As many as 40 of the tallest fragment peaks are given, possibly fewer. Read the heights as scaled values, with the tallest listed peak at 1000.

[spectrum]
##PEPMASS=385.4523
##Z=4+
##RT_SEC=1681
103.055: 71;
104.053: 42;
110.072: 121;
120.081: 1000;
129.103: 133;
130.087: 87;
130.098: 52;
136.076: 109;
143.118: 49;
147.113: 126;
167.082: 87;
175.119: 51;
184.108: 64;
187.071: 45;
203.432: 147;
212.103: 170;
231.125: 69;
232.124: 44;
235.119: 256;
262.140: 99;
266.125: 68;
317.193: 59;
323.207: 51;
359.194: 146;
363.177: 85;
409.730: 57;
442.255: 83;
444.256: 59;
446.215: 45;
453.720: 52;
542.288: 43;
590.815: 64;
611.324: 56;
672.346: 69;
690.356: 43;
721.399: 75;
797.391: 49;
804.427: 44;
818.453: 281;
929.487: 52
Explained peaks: y1 +K 147.113; y2 +D 262.140; y3 +P 359.194; y6 +PKH 721.399; y7 +P 818.453; y7²⁺ 409.730; y9²⁺ +HQ 542.288; y1-H2O 129.103; y1-NH3 130.087; y8-NH3 929.487; int PN-CO 184.108; int PN 212.103; int PH 235.119; int HQ 266.125; int PPK 323.207; int PHQ 363.177; int PNPH 446.215; int PPKHPD 672.346; Imm-H 110.072; Imm-F 120.081
Likeliest peptide: FPNPHQPPKHPDK
Confidence: 0.99
Runners-up: none in contention
Mods: none
Calculated monoisotopic mass: 1537.7790 Da
Error: +0.7 ppm
Backbone bonds with an ion: 6 of 12
Protein: Mucin-7 (MUC7, Q8TAX7)
Species: Homo sapiens
Residues whose order the peaks leave open: F1-P4, H5-Q6, P8-H10

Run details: The sample material stems from Homo sapiens. Sample conditions: material: saliva; clinical group: healthy. The proteins had been digested by trypsin. Peptides were fragmented with HCD.